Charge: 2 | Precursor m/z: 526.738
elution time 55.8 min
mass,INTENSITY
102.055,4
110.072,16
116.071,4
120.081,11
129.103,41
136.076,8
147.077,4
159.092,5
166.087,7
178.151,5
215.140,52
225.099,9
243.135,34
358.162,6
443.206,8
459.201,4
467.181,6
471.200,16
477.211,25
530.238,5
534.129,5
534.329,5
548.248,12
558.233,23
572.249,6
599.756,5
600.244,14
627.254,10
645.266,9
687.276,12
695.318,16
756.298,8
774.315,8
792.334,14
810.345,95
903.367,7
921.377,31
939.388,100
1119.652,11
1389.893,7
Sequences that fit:
- IEDFAHSSF 99%
Modifications: none
Molecular formula: C48H65N11O16
Explained intensity: 70%
Bond coverage: 6 of 8
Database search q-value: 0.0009
Source protein: Isocitrate dehydrogenase [NADP] cytoplasmic (IDH1, O75874)
Position in protein: 189-197
Organism: Homo sapiens
Precursor neutral mass: 1051.461 Da
Order taken from the database: H6-S8
Peak annotations:
* 166.087 = y1
* 477.211 = y4
* 548.248 = y5
* 695.318 = y6
* 810.345 = y7
* 939.388 = y8
* 243.135 = b2
* 358.162 = b3
* 459.201 = y4-H2O
* 530.238 = y5-H2O
* 792.334 = y7-H2O
* 921.377 = y8-H2O
* 215.140 = a2
* 225.099 = int. HS
* 443.206 = int. FAHS
* 471.200 = int. DFAH
* 102.055 = immonium E
* 110.072 = immonium H
* 120.081 = immonium F

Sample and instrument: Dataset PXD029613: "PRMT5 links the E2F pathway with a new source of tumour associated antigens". Taxon: Homo sapiens. Immunopeptidomics of HLA class I peptides from HCT116 colon cancer cells treated with the PRMT5 inhibitor T1-44 or DMSO vehicle. The aim is to find retained-intron-derived peptides presented on MHC class I after PRMT5 inhibition. The sample: strain: HCT116; material: colon cancer cells. Keep in mind that nobody digested this sample with a protease before measuring it. The experiment used Orbitrap Fusion Lumos as its mass spectrometer.